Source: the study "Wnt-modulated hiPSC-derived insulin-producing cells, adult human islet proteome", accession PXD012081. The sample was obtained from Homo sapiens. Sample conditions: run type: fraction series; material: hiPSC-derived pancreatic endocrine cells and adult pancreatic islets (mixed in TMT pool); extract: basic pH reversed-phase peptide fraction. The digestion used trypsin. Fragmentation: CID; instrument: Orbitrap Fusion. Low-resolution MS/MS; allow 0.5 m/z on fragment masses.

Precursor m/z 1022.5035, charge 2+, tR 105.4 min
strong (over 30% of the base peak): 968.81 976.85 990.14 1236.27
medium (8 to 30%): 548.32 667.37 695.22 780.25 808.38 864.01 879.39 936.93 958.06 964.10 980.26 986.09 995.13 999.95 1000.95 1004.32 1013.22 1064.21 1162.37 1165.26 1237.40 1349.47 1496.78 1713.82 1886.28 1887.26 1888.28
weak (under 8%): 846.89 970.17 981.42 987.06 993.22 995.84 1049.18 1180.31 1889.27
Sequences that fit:
1. (tmt)-TGC(cam)FIATSIC(cam)C(cam)QQLR	0.99
Theoretical neutral mass: 2042.9903 Da | Precursor error: +1.1 ppm | Share of listed intensity explained: 43% | Cleavages seen: 7 of 14 | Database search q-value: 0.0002 | Protein's organism: Homo sapiens | Neutral mass: 2042.992 Da | Residues the ladder does not order: G2-C3, S8-I9, C10-R15
Fragment matches: 548.32 [b3] | 695.22 [b4] | 780.25 [a5] | 808.38 [b5] | 864.01 [y6] | 879.39 [b6] | 980.26 [b7] | 981.42 [b7 M+1] | 1013.22 [parent-H2O^2] | 1049.18 [b8-H2O] | 1064.21 [y8] | 1162.37 [b9-H2O] | 1165.26 [y9] | 1180.31 [b9] | 1236.27 [y10] | 1237.40 [y10 M+1] | 1349.47 [y11] | 1496.78 [y12] | 1713.82 [y14]